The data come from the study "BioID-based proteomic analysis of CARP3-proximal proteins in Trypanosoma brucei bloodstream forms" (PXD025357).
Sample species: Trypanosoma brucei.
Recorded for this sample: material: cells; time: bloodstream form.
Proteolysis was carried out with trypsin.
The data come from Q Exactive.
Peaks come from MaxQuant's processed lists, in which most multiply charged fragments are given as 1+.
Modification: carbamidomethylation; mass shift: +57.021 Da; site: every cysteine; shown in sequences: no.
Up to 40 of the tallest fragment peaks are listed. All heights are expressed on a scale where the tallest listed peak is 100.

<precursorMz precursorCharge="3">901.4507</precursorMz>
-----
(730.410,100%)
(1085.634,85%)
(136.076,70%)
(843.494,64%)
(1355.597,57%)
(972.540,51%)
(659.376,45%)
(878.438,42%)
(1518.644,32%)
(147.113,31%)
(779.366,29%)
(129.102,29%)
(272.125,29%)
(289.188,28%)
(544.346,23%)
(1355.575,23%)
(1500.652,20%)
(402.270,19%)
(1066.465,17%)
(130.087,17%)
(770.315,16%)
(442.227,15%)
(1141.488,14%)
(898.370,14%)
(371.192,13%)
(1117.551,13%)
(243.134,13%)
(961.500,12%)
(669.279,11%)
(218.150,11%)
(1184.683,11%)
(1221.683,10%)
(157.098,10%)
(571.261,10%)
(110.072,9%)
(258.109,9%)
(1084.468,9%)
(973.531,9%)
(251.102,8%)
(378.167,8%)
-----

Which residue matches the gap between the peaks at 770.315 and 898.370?
A gap of 128.055 fits glutamine (Q), residue mass 128.059.

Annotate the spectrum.
147.113 y1, 218.150 y2, 289.188 y3, 402.270 y4, 544.346 y6, 659.376 y7, 730.410 y8, 843.494 y9, 972.540 y10, 1085.634 y11, 1184.683 y12, 770.315 b6, 898.370 b7, 1084.468 b9, 1141.488 b10, 571.261 b10 2+, 1355.597 b12, 1518.644 b13, 129.102 y1-H2O, 130.087 y1-NH3, 1066.465 b9-H2O, 1500.652 b13-H2O, 157.098 internal-VG, 243.134 internal-LE, 258.109 internal-ADA, 272.125 internal-GVD, 371.192 internal-VGVD, 378.167 internal-VDY, 110.072 imm H, 136.076 imm Y

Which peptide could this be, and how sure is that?
ECLEHTQSVGVDYVLELADAALAAK
Assignment confidence: firm
Other possibilities: n/a

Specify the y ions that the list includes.
y1, y2, y3, y4, y6, y7, y8, y9, y10, y11 and y12.

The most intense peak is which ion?
At m/z 730.410: y8, corresponding to the last 8 residues (ADAALAAK), charge 1+.

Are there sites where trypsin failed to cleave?
The peptide contains none.